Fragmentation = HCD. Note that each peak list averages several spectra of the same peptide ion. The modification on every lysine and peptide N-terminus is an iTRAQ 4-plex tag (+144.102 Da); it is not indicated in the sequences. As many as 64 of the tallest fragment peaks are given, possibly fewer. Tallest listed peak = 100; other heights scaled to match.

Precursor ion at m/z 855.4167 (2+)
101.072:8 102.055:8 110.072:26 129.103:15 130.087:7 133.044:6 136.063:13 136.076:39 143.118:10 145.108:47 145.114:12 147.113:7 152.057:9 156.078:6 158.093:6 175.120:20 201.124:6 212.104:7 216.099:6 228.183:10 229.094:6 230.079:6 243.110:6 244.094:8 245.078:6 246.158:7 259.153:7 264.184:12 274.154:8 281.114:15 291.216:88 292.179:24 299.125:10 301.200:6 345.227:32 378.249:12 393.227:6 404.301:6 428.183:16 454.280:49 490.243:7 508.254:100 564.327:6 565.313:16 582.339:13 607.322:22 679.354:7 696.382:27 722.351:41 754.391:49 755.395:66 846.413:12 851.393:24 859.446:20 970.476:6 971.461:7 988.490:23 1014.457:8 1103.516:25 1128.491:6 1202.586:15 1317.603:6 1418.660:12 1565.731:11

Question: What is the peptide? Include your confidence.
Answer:
  FTDVDEYNQYK | very high, 99%

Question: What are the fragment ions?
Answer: 101.072 Imm-Q; 102.055 Imm-E; 136.076 Imm-Y; 145.108 cleaved tag; 243.110 NQ internal; 245.078 DE internal; 264.184 a1; 291.216 y1; 292.179 b1; 393.227 b2; 454.280 y2; 490.243 b3-H2O; 508.254 b3; 564.327 y3-H2O; 565.313 y3-NH3; 582.339 y3; 607.322 b4; 679.354 y4-NH3; 696.382 y4; 722.351 b5; 846.413 precursor-H2O²⁺; 851.393 b6; 859.446 y5; 970.476 y6-H2O; 971.461 y6-NH3; 988.490 y6; 1014.457 b7; 1103.516 y7; 1128.491 b8; 1202.586 y8; 1317.603 y9; 1418.660 y10